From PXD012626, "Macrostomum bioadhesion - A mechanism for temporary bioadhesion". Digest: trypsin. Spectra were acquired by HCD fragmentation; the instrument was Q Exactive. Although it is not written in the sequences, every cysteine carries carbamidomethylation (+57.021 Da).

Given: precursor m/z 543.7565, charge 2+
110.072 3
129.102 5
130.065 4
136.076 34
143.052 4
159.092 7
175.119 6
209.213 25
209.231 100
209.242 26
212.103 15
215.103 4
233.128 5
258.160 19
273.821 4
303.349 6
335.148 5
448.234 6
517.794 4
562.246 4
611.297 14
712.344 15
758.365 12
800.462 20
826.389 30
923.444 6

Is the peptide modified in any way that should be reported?
No, there is none to report.

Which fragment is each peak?
- y1, 175.12
- y2, 335.15
- y3, 448.23
- y4, 611.30
- y5, 712.34
- y6, 826.39
- y7, 923.44
- a2, 233.13
- imm Y, 136.08

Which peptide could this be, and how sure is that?
YPNTYICR
Estimated probability: 99%

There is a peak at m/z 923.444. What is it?
The ion at m/z 923.444 is y7, corresponding to the last 7 residues (PNTYICR), charge 1+.